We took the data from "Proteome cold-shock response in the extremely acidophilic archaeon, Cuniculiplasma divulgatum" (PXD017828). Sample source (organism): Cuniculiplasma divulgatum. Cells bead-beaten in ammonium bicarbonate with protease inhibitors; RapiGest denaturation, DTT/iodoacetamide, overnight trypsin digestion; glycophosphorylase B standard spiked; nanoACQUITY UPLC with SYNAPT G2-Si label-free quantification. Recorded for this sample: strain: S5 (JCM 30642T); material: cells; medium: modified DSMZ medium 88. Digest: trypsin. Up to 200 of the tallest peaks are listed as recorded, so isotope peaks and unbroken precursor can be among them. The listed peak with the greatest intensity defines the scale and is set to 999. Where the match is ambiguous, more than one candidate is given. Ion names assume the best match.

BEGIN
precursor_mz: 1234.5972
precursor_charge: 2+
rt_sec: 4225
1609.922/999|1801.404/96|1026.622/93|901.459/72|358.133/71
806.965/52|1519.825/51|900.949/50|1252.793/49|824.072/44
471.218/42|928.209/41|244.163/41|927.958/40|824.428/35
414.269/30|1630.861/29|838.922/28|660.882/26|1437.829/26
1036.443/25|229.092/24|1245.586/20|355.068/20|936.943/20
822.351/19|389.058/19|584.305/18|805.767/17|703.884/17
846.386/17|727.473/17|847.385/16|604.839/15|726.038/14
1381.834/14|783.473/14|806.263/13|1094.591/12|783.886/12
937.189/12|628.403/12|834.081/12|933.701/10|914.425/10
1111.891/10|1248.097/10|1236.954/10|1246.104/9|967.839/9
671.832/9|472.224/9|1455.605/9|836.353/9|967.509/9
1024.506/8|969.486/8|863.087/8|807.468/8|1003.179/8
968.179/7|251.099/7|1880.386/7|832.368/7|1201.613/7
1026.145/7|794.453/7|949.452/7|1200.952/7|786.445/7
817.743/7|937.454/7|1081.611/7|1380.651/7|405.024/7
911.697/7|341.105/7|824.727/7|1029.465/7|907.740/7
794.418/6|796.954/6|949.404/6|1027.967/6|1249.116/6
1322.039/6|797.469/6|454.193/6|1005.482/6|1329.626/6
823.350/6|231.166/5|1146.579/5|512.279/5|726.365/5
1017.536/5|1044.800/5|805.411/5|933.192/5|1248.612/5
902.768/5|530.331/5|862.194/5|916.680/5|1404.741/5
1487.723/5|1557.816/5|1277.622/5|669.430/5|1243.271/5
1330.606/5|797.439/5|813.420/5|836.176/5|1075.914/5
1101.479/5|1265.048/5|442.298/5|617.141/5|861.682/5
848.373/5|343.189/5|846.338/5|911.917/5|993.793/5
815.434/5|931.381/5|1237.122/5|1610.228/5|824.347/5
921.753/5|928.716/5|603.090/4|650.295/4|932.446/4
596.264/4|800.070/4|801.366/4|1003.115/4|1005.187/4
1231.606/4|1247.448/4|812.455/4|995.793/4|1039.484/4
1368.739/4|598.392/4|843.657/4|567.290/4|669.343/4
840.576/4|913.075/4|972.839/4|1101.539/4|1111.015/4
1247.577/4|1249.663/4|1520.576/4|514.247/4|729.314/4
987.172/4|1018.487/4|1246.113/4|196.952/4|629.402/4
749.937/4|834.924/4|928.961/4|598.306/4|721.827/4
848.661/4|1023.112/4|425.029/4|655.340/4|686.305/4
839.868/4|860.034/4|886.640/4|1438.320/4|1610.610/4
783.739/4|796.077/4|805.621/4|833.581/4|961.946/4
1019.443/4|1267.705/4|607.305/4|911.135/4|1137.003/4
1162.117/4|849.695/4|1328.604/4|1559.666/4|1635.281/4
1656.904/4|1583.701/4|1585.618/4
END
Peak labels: y4 = 414.269 | y6 +AI = 598.392 | y7 +A = 669.430 | y8 +N = 783.473 | y12²⁺ = 655.340 | y14 +PI = 1519.825 | b9 = 949.404 | y13-H2O = 1404.741 | b9-H2O = 931.381
Candidates, best first:
#1 DAQDDGFTVPIAYEYNAAIPAVK 60%
Precursor neutral mass: 2467.180 Da